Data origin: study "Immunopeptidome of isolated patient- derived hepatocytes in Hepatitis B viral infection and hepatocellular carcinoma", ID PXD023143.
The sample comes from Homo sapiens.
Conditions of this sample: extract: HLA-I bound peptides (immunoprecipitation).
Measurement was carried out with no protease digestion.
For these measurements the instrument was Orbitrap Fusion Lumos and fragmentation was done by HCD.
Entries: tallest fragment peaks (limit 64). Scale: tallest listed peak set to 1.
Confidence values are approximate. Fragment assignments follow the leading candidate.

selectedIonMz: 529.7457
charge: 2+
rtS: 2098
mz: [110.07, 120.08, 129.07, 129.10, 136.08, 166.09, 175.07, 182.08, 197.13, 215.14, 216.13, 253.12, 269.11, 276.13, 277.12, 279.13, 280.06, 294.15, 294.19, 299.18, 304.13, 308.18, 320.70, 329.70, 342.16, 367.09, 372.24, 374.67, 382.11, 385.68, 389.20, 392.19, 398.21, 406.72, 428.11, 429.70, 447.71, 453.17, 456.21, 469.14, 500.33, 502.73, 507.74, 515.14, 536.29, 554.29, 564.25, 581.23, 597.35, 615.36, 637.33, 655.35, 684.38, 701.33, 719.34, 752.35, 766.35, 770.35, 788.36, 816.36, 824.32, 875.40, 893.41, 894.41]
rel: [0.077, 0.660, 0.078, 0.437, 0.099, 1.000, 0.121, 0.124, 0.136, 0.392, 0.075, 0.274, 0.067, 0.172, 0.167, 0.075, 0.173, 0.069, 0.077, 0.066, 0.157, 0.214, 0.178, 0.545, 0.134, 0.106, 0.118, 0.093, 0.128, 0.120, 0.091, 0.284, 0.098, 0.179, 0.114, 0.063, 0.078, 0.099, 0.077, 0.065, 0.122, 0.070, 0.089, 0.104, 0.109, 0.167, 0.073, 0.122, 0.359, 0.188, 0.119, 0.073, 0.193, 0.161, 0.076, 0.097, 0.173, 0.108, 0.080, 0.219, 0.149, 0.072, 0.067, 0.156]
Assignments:
y1 +F	166.09
y2 +S	253.12
y7	816.36
b6	719.34
b8 +SS	893.41
y7-CH4SO	752.35
b5-H2O	554.29
b6-CH4SO	655.35
b6-H2O	701.33
b7-H2O	788.36
b8-H2O	875.40
a2	215.14
Imm-F	120.08
Call: ELKNSM[+15.9949]SSF
Confidence in the match: 0.80
Close rivals: SKQEVM[+15.9949]SSF 0.15
The evidence is split between these peptides.
Neutral mass: 1057.477 Da